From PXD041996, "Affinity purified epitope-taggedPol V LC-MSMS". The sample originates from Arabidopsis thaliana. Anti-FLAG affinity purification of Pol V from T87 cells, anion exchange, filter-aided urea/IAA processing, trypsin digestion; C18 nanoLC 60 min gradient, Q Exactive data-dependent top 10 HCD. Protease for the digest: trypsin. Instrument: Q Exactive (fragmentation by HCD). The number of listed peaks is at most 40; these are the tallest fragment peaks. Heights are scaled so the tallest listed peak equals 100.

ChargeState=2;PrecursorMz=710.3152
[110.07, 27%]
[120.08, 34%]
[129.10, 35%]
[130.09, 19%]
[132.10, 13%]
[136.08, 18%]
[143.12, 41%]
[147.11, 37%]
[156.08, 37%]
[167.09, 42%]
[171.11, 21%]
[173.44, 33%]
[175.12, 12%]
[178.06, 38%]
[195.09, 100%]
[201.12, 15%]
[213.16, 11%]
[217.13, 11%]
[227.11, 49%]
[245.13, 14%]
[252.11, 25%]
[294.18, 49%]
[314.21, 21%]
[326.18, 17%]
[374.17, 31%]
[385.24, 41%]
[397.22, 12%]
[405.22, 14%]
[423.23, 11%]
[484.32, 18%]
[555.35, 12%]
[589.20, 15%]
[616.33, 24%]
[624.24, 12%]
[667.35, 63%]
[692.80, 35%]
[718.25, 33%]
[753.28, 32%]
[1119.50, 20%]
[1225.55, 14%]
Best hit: GHGENEEPFEFK 0.99
Chemical formula: C63H86N16O22
Precursor mass error: +3.9 ppm
Intensity explained: 50%
Backbone bonds with an ion: 7 of 11
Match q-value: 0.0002
Neutral mass: 1418.616 Da
Fragment ions:
[110.07, 27%] "H immonium"
[120.08, 34%] "F immonium"
[129.10, 35%] "y1-H2O"
[130.09, 19%] "y1-NH3"
[132.10, 13%] "n/a"
[136.08, 18%] "n/a"
[143.12, 41%] "n/a"
[147.11, 37%] "y1"
[156.08, 37%] "n/a"
[167.09, 42%] "a2"
[171.11, 21%] "n/a"
[173.44, 33%] "n/a"
[175.12, 12%] "n/a"
[178.06, 38%] "n/a"
[195.09, 100%] "b2"
[201.12, 15%] "n/a"
[213.16, 11%] "n/a"
[217.13, 11%] "internal PF-CO"
[227.11, 49%] "n/a"
[245.13, 14%] "internal PF"
[252.11, 25%] "b3"
[294.18, 49%] "y2"
[314.21, 21%] "n/a"
[326.18, 17%] "n/a"
[374.17, 31%] "internal EPF"
[385.24, 41%] "n/a"
[397.22, 12%] "n/a"
[405.22, 14%] "y3-H2O"
[423.23, 11%] "y3"
[484.32, 18%] "n/a"
[555.35, 12%] "n/a"
[589.20, 15%] "n/a"
[616.33, 24%] "n/a"
[624.24, 12%] "b6"
[667.35, 63%] "y5"
[692.80, 35%] "n/a"
[718.25, 33%] "n/a"
[753.28, 32%] "b7"
[1119.50, 20%] "n/a"
[1225.55, 14%] "n/a"